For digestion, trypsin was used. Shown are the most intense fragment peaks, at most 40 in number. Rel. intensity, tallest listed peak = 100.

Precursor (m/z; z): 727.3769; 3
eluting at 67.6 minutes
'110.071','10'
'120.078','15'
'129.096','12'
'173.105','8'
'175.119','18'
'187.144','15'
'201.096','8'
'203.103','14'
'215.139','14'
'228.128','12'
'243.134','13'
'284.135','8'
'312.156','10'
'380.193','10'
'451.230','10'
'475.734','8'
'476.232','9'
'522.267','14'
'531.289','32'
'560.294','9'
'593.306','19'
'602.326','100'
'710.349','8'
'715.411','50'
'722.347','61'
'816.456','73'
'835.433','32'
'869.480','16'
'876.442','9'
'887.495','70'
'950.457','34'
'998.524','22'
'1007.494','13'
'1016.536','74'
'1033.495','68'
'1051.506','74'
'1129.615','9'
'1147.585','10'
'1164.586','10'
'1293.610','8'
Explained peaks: 175.119 y(1) +R, 531.289 y(4) +NLE, 602.326 y(5) +A, 715.411 y(6) +I, 816.456 y(7) +T, 887.495 y(8) +A, 1016.536 y(9) +E, 1129.615 y(10) +L, 243.134 b(2) +LE, 380.193 b(3) +H, 451.230 b(4) +A, 522.267 b(5) +A, 593.306 b(6) +A, 722.347 b(7) +E, 835.433 b(8) +I, 950.457 b(9) +D, 475.734 b(9)++, 1051.506 b(10) +T, 1164.586 b(11) +L, 869.480 y(8)-H2O, 998.524 y(9)-H2O, 1033.495 b(10)-H2O, 215.139 a(2), 110.071 Imm-H, 476.232 b(9)++ iso1
ID: LEHAAAEIDTLEATIANLER (near certain)
Theoretical neutral mass: 2179.1121 Da | Mass error: -1.5 ppm | Explained intensity: 84% | Bonds covered: 16 of 19 | Observed mass: 2179.109 Da